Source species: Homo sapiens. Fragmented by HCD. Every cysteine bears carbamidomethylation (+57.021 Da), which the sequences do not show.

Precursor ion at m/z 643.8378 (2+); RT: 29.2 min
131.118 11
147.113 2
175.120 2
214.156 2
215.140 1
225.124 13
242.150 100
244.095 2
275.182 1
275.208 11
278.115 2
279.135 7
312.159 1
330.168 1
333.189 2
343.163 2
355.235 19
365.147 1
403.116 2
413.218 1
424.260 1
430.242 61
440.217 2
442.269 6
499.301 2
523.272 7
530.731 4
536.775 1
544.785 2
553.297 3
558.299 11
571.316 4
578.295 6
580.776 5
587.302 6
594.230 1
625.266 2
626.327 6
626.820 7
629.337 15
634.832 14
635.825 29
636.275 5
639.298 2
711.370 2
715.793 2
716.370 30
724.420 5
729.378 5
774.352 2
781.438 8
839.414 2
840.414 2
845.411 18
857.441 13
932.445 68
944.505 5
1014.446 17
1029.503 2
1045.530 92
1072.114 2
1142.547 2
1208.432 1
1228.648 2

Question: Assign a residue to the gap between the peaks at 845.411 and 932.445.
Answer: Measured gap 87.034 versus residue mass 87.032: a match to serine (S).

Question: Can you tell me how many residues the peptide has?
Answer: 12 amino acid residues.

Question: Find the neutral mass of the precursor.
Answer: Computed: 1285.661 Da. Method: (m/z − 1.00728) × 2.

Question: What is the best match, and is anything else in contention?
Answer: LQISESAQPGTR [0.99]

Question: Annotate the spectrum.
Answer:
y_1	175.120
a_2	214.156
b_2-NH3	225.124
b_2	242.150
int(ISE)	330.168
y_3	333.189
b_3	355.235
y_4-NH3	413.218
b_4-H2O	424.260
y_4	430.242
b_4	442.269
y_10++	523.272
b_5-H2O	553.297
y_5	558.299
y_11-H2O++	578.295
y_11++	587.302
y_6	629.337
p-H2O++	634.832
b_7-H2O	711.370
y_7	716.370
b_7	729.378
b_8-NH3	840.414
y_8	845.411
b_8	857.441
y_9	932.445
y_10	1045.530

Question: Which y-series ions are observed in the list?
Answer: y1, y3, y4, y5, y6, y7, y8, y9, y10 and y11.

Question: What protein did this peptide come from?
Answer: Protocadherin gamma-B4 (PCDHGB4, Q9UN71), residues 140 to 151 (shared; other genes: 1).